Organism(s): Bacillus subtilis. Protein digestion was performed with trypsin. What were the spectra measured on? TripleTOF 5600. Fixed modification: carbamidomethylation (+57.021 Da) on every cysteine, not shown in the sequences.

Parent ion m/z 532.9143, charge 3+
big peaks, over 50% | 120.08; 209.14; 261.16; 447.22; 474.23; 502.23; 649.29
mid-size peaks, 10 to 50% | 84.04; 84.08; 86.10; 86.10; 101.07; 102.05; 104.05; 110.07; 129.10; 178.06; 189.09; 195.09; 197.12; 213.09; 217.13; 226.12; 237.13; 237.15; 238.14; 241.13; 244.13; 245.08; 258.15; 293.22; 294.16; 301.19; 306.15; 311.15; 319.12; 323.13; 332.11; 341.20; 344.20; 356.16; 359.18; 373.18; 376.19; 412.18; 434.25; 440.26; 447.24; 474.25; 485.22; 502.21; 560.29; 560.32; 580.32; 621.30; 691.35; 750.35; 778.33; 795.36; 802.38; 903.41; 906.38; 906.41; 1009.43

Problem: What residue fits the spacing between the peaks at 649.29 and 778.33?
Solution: Peak-to-peak difference 129.04; matches glutamate (E), residue mass 129.04.

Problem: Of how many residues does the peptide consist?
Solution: It has 13 residues.

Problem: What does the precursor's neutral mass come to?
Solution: M = (m/z − 1.00728) × 3 = 1595.721 Da.

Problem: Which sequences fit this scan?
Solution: TRDEFEQMIADNK
Assignment confidence: high

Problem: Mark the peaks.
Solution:
- y2, 261.16
- y4, 447.22
- y5, 560.29
- y6, 691.35
- b2, 258.15
- b3, 373.18
- b4, 502.23
- b5, 649.29
- b6, 778.33
- b7, 906.41
- y2-NH3, 244.13
- y7-NH3, 802.38
- b2-NH3, 241.13
- b3-NH3, 356.16
- a5, 621.30
- immonium E-H2O, 84.04
- immonium K-NH3, 84.08
- immonium L/I, 86.10
- immonium E, 102.05
- immonium M, 104.05
- immonium F, 120.08

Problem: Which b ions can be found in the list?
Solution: b2, b3, b4, b5, b6 and b7.

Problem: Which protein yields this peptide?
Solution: Guanylate kinase (gmk, O34328), residues 58 to 70.